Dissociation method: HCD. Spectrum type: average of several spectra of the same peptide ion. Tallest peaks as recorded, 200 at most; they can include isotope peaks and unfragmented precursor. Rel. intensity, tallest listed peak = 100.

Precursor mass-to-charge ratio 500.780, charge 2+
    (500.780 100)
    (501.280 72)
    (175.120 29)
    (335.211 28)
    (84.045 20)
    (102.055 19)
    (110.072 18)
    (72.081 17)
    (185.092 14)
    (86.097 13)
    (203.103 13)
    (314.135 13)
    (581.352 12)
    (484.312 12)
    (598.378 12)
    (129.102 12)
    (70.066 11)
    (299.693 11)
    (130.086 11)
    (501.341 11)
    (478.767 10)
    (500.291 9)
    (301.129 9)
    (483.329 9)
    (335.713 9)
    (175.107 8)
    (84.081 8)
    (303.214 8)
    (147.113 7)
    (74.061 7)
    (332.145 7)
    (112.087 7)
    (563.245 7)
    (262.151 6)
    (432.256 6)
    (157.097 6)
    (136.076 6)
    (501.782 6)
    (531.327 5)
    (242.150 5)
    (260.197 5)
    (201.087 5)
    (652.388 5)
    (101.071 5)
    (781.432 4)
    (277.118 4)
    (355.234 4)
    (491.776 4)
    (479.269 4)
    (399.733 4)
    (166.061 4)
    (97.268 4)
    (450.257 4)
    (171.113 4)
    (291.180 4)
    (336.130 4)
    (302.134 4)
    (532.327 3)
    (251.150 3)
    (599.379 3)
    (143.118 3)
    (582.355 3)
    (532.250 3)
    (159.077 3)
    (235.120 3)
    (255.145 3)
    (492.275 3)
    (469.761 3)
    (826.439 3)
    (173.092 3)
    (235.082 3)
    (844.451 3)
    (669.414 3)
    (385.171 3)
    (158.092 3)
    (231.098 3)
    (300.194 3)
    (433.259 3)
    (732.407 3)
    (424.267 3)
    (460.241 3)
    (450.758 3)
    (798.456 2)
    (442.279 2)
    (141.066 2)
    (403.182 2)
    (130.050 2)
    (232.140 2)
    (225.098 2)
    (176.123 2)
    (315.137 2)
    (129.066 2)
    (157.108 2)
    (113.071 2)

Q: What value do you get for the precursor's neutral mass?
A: 999.545 Da [(m/z − 1.00728) × 2].

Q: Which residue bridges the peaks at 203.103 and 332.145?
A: Taking the difference yields 129.042, in agreement with glutamate (E), residue mass 129.043.

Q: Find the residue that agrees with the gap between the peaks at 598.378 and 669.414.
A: The peaks are 71.036 apart, matching alanine (A) with residue mass 71.037.

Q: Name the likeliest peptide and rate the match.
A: TTEAPGLRR
Match confidence: very high, 99%
Other contenders: -

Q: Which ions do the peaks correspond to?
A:
ion	m/z
precursor(2+)	500.780
precursor(2+) 13C	501.280
y1	175.120
y6(2+)	335.211
immonium E-H2O	84.045
immonium E	102.055
b2-H2O	185.092
immonium L/I	86.097
b2	203.103
b3-H2O	314.135
y5-NH3	581.352
y5	598.378
immonium P	70.066
y5(2+)	299.693
y6(2+) 13C	335.713
a2	175.107
a1	74.061
b3	332.145
immonium R-NH3	112.087
precursor(2+) 13C2	501.782
internal EA	201.087
y6-NH3	652.388
y7-NH3	781.432
precursor-H2O(2+)	491.776
y7(2+)	399.733
y8(2+)	450.257
internal GL	171.113
y5-NH3(2+)	291.180
internal TEA	302.134
y5 13C	599.379
internal GL-CO	143.118
y5-NH3 13C	582.355
precursor-H2O(2+) 13C	492.275
b8	826.439
internal EA-CO	173.092
y6	669.414
b4-H2O	385.171
y1-NH3	158.092
internal TE	231.098
y5(2+) 13C	300.194
internal PGLR	424.267
y8(2+) 13C	450.758
y7	798.456
b4	403.182
y1 13C	176.123
b3-H2O 13C	315.137
y1-H2O	157.108